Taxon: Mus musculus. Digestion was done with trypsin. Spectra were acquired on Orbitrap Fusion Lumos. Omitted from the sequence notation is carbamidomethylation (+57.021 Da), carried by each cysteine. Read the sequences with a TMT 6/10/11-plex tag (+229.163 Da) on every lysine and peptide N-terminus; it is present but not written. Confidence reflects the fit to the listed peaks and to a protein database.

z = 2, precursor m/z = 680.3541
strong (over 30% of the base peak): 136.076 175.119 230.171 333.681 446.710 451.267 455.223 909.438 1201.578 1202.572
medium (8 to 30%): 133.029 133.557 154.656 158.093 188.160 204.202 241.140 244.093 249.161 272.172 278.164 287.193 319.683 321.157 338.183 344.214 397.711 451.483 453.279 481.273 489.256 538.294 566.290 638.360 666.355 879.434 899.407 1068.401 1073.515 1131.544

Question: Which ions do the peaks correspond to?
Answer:
175.12  y1 +R
338.18  y2 +Y
451.27  y3 +L
566.29  y4 +D
879.43  y7 +GQQ
1073.52  y9 +GH
287.19  b1 +G
344.21  b2 +G
481.27  b3 +H
538.29  b4 +G
666.36  b5 +Q
333.68  b5^2
397.71  b6^2 +Q
909.44  b7 +D
455.22  b7^2
158.09  y1-NH3
321.16  y2-NH3
446.71  b7-NH3^2
453.28  a3
638.36  a5
244.09  QD internal
136.08  imm Y
230.17  whole tag

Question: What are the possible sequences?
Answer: GGHGQQDLYR (very high)